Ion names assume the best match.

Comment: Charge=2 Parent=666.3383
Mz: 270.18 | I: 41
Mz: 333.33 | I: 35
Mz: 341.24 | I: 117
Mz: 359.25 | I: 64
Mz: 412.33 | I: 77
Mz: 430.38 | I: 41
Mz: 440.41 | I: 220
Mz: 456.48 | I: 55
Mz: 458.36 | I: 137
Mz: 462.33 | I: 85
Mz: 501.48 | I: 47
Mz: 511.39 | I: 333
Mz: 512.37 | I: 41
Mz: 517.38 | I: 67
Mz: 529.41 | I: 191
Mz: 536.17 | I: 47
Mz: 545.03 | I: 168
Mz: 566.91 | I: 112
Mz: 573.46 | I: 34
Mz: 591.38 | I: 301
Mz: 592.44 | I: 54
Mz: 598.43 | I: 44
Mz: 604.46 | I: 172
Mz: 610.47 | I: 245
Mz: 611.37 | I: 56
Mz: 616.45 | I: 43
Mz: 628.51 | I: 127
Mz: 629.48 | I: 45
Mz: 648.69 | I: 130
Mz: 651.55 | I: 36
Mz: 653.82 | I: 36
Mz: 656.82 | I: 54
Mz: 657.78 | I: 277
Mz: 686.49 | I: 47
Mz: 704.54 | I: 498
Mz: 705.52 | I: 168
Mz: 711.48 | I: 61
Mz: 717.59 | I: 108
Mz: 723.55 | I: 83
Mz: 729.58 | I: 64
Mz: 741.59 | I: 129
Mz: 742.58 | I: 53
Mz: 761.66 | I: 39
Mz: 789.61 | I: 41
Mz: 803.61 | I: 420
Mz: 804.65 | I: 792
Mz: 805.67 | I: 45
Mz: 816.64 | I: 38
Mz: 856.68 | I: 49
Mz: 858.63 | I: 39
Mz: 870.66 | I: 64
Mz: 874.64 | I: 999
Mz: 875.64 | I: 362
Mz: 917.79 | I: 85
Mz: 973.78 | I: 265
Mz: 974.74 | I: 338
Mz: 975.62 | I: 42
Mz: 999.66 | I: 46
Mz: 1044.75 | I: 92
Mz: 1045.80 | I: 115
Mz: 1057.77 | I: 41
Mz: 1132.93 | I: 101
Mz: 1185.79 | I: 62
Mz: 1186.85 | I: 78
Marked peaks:
  333.33 y3
  462.33 y4
  591.38 y5
  704.54 y6
  803.61 y7
  874.64 y8
  973.78 y9
  1044.75 y10
  359.25 b4
  458.36 b5
  529.41 b6
  628.51 b7
  741.59 b8
  870.66 b9
  999.66 b10
  573.46 y5-H2O
  686.49 y6-H2O
  856.68 y8-H2O
  270.18 b3-H2O
  341.24 b4-H2O
  440.41 b5-H2O
  511.39 b6-H2O
  610.47 b7-H2O
  723.55 b8-H2O
  430.38 a5
  501.48 a6
  657.78 prec-H2O^2+
  512.37 b6-H2O isotope
  592.44 y5 isotope
  611.37 b7-H2O isotope
  629.48 b7 isotope
  705.52 y6 isotope
  742.58 b8 isotope
  875.64 y8 isotope
Peptide matches: {"ESAAVAVLEEGEK": 0.99}
PTMs: none | Formula: C56H94N14O23 | Calculated monoisotopic mass: 1330.6616 Da | Mass error: +0.3 ppm | Matched intensity: 65% | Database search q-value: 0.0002 | Stretches of unproven order: E1-A3, G11-K13

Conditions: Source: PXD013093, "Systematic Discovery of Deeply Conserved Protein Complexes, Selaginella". Sample origin: Selaginella moellendorffii. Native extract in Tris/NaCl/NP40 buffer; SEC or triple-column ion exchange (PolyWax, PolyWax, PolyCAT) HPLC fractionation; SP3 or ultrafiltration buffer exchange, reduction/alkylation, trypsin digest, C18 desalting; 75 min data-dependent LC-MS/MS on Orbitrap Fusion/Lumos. Proteolysis: trypsin. MS instrument: Orbitrap Fusion Lumos. MS2 resolution: low (0.5 m/z tolerance).